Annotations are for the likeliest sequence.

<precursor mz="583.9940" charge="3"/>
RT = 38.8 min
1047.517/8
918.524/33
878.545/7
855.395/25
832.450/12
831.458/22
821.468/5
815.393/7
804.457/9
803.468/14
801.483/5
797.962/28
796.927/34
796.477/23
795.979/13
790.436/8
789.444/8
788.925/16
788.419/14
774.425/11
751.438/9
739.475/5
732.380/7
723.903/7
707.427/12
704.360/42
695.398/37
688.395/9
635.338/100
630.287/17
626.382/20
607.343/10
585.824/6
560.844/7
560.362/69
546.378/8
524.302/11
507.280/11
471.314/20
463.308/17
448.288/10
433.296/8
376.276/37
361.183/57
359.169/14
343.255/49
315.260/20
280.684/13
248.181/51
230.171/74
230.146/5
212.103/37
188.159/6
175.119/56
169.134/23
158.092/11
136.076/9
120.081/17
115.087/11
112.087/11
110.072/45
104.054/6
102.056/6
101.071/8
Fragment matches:
175.119	y1 +R
361.183	y3 +GE
630.287	y6 +PGD
855.395	y8 +PQ
704.360	y12 2+
343.255	b1 +[+229.1629]-L
626.382	b3 +PW
739.475	b4 +I
448.288	b5 2+ +R
560.844	b7 2+ +PQ
695.398	b10 2+ +PGD
723.903	b11 2+ +G
788.419	b12 2+ +E
158.092	y1-NH3
878.545	b5-NH3
315.260	a1
101.071	immonium Q
102.056	immonium E
112.087	immonium R-NH3
230.171	whole tag
788.925	b12 2+ M+1
Plausible peptides:
#1 [+229.1629]-LPWIRPQPGDGER, 0.99
Chemical formula: C76[13C]4H125N22[15N]O21 | Share of listed intensity explained: 38% | Cleavages seen: 8 of 12 | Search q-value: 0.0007 | Observed mass: 1748.960 Da | Order not fixed by the main ion series: P2-W3, P6-Q7, P8-D10

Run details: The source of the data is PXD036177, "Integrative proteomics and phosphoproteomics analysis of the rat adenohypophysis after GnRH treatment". The sample was obtained from Rattus norvegicus. Experimental condition: material: adenohypophysis; multiplexed conditions: negative control and GnRH (gonadorelin) treated. The digest was prepared with trypsin. The spectra come from Q Exactive HF, and fragmentation was by HCD.